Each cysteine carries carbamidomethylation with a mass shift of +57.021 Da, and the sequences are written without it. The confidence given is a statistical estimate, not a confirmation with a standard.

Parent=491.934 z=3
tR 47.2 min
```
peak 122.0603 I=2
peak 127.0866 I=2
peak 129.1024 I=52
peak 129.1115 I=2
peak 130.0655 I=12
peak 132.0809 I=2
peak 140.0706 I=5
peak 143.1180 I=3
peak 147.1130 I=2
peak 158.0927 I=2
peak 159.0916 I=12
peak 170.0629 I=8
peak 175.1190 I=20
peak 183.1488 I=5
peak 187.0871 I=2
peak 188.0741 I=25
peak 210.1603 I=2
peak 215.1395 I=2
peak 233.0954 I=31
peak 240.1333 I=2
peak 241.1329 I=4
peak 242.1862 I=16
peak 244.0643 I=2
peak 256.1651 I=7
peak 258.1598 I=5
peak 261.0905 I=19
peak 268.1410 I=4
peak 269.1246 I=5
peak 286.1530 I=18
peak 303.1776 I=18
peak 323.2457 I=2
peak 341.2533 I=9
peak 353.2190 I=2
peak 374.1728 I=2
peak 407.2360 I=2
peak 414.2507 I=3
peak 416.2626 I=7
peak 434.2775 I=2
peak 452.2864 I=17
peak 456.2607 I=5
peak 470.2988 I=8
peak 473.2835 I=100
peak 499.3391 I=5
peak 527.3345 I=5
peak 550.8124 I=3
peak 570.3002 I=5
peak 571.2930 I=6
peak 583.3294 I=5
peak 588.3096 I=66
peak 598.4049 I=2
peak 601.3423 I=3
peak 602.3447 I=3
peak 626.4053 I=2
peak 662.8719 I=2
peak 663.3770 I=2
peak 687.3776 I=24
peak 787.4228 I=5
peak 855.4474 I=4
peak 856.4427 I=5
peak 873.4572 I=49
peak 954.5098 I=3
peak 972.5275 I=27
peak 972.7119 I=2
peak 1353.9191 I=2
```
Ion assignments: y1 +R 175.1190, y2 +Q 303.1776, y3 +I 416.2626, y4 +G 473.2835, y5 +D 588.3096, y6 +V 687.3776, y7 +W 873.4572, y8 +V 972.5275, y9++ +K 550.8124, b2 +ME 261.0905, b3 +L 374.1728, b5 +KV 601.3423, b6 +W 787.4228, y1-NH3 158.0927, y2-NH3 286.1530, y4-NH3 456.2607, y5-H2O 570.3002, y7-H2O 855.4474, y8-H2O 954.5098, y11-H2O++ 662.8719, b5-H2O 583.3294, a2 233.0954, internal-LK 242.1862, internal-LKV 341.2533, internal-KVW 414.2507, internal-ELKV 470.2988, internal-LKVW 527.3345, W immonium 159.0916, y11-H2O++ isotope 663.3770
Peptide matches:
1. MELKVWVDGIQR, near certain
Formula: C66H108N18O18S
Calculated mass: 1472.7810 Da
Explained intensity: 70%
Taxon: Homo sapiens
Measured neutral mass: 1472.780 Da

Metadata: Sample from Homo sapiens. MS2 fragmentation method: HCD.